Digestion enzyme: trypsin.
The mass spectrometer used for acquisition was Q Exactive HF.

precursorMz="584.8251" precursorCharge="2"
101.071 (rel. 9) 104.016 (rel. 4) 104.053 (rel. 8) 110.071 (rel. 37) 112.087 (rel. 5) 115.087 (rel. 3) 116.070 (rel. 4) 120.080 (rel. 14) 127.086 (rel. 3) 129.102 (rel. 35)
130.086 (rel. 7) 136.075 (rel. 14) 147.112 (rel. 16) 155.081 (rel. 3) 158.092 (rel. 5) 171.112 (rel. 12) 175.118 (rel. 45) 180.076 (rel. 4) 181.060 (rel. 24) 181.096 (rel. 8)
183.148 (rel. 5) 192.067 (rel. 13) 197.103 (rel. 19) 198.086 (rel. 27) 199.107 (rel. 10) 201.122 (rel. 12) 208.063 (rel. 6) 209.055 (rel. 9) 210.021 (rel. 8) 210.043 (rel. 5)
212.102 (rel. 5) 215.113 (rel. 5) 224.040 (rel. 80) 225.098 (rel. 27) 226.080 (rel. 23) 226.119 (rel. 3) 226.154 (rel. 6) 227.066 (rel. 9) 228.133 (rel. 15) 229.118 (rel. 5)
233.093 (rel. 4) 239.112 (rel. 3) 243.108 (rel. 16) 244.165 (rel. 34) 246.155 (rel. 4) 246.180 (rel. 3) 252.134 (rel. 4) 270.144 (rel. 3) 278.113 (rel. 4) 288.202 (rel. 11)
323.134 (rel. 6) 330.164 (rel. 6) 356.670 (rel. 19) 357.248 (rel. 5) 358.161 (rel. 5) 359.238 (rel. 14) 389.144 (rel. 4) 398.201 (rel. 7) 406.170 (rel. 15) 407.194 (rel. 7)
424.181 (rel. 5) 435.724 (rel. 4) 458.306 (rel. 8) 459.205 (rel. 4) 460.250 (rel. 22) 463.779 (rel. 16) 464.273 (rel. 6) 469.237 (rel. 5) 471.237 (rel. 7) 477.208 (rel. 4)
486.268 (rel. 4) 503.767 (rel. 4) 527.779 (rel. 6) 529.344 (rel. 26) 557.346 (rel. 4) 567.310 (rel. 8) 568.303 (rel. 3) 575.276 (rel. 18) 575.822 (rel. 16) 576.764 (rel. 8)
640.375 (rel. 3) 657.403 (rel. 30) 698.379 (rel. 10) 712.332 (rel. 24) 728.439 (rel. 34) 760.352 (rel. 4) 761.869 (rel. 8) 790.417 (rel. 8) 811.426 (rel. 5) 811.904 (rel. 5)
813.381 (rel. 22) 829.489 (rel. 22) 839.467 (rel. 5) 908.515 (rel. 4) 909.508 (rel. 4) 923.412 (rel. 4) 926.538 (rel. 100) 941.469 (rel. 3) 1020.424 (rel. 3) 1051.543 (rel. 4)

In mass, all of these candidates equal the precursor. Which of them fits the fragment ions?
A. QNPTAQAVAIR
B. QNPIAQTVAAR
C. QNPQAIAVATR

Choice A, QNPTAQAVAIR. Matching the b and y ions to the spectrum gives 10 for A, 6 for B and 5 for C.

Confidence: secure, 99%
What each peak is: a1 (101.07); immonium R-NH3 (112.09); y1-NH3 (158.09); y1 (175.12); a2 (215.11); b2-H2O (225.10); b2-NH3 (226.08); b2 (243.11); int PTA-H2O (252.13); int PTA (270.14); y2 (288.20); b3-NH3 (323.13); y3 (359.24); int PTAQ (398.20); b4-NH3 (424.18); y4 (458.31); int PTAQA (469.24); y5 (529.34); int PTAQAV (568.30); precursor-H2O 2+ (575.82); y6-NH3 (640.38); y6 (657.40); y7 (728.44); y8 (829.49); y9-NH3 (909.51); y9 (926.54)